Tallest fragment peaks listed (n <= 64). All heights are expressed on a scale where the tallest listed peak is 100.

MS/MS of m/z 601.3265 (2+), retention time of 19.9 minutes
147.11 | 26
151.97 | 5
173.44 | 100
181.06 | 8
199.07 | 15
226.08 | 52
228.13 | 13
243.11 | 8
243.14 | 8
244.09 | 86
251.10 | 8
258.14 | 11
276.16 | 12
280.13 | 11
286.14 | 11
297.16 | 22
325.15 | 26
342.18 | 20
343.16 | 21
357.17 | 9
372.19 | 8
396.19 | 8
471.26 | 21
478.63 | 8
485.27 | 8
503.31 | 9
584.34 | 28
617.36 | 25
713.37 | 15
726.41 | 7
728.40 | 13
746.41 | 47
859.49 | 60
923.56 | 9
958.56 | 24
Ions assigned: 147.11 y1, 226.08 b2-H2O, 244.09 b2, 258.14 y2-H2O, 276.16 y2, 325.15 b3-H2O, 343.16 b3, 357.17 internal LEN, 372.19 internal ENK, 471.26 internal ENKV, 485.27 internal LENK, 503.31 y4, 617.36 y5, 728.40 y6-H2O, 746.41 y6, 859.49 y7, 958.56 y8
Peptide: ENVLENKVEK 99%
Mods: none
Molecular formula: C51H88N14O19
Bonds covered: 7 of 9
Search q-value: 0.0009
Taxon: Clostridioides difficile
Measured neutral mass: 1200.638 Da

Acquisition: The sample was sourced from Clostridioides difficile 630. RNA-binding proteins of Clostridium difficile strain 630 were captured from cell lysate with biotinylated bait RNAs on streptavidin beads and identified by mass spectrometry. Recorded for this sample: strain: 630; material: cell lysate; extract: RNA-bait pull-down eluate (streptavidin beads). Proteins were cut into peptides with trypsin. Spectra were recorded on Orbitrap Fusion using HCD fragmentation.